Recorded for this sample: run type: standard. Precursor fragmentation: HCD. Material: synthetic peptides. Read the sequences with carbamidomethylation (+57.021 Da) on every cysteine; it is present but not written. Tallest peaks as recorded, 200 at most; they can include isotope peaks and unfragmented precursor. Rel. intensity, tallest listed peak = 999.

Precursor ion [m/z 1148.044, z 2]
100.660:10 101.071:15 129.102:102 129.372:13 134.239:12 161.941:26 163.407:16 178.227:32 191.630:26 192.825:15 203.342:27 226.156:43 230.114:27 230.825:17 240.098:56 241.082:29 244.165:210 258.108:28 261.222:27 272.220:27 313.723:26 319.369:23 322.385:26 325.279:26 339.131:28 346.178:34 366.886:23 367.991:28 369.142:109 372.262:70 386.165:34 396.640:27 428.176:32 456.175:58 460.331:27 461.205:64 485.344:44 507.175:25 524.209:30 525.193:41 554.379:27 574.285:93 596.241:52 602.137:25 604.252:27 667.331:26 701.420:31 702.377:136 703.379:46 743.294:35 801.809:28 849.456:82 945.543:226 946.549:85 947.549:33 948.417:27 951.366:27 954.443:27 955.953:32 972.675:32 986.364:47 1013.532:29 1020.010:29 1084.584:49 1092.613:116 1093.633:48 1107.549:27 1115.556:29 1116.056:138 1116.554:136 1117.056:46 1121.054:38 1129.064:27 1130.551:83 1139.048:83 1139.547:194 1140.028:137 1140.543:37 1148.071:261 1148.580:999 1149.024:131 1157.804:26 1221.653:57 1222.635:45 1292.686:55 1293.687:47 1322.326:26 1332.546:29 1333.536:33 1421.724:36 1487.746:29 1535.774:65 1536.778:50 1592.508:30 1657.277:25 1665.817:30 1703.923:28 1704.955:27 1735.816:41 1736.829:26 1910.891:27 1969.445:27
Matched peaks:
244.165,y2 +PK
372.262,y3 +K
485.344,y4 +L
701.420,y6 +TD
945.543,y8 +PF
1092.613,y9 +F
1221.653,y10 +E
1292.686,y11 +A
1421.724,y12 +E
1535.774,y13 +N
258.108,b2 +QE
386.165,b3 +Q
129.102,y1-H2O
226.156,y2-H2O
240.098,b2-H2O
241.082,b2-NH3
369.142,b3-NH3
456.175,b4-NH3
986.364,b9-NH3
1332.546,b12-H2O
101.071,a1
230.114,a2
1139.048,parent-H2O 2+
346.178,int. PFT
461.205,int. PFTD
574.285,int. PFTDL
702.377,int. PFTDLK
703.379,int. PFTDLK isotope
946.549,y8 isotope
947.549,y8 2nd isotope
1139.547,parent-H2O 2+ isotope
1293.687,y11 isotope
1536.778,y13 isotope
Top candidate: QEQSSAENEAEFPFTDLKPK (0.99)
Monoisotopic mass: 2294.0703 Da | Intensity explained: 39% | Backbone bonds with an ion: 12 of 19